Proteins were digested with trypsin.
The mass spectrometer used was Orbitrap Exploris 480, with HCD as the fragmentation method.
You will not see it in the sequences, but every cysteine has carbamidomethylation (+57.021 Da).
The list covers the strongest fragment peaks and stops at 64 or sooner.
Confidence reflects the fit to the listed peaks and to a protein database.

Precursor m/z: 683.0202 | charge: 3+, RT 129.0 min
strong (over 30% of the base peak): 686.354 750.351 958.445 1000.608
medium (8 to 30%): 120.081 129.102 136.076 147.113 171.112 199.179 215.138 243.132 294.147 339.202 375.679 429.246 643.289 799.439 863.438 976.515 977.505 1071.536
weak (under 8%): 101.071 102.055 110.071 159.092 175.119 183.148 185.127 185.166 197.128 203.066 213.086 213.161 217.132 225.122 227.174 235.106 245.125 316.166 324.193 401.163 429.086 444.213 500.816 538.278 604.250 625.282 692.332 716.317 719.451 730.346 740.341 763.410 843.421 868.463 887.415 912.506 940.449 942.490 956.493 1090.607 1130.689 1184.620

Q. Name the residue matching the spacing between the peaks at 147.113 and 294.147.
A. The residue mass of methionine (M) with oxidation is 147.035, which matches the gap of 147.034.

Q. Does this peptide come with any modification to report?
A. Yes. Reportable: oxidation on M17.

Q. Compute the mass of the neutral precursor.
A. 2046.039 Da, where the mass equals 3 times (m/z − 1.00728).

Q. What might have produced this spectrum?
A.
1. EIVGDEPFALLLPDMIM[+15.9949]K (confidence 95%)

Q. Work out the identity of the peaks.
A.
147.113 → y_1 +K
294.147 → y_2 +M[+15.9949]
538.278 → y_4 +MI
750.351 → y_6 +PD
375.679 → y_6²⁺
863.438 → y_7 +L
976.515 → y_8 +L
243.132 → b_2 +EI
643.289 → b_6
740.341 → b_7 +P
887.415 → b_8 +F
958.445 → b_9 +A
1071.536 → b_10 +L
1184.620 → b_11 +L
129.102 → y_1-H2O
686.354 → y_6-CH4SO
799.439 → y_7-CH4SO
225.122 → b_2-H2O
324.193 → b_3-H2O
625.282 → b_6-H2O
940.449 → b_9-H2O
102.055 → a_1
215.138 → a_2
185.127 → int. AL
185.166 → int. IV-CO
199.179 → int. LL-CO
213.086 → int. PD
213.161 → int. IV
227.174 → int. LL
316.166 → int. PFA
401.163 → int. VGDE
429.246 → int. PFAL
604.250 → int. PDMIM[+15.9949]
120.081 → imm(F)

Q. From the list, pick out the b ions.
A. b2, b6, b7, b8, b9, b10 and b11.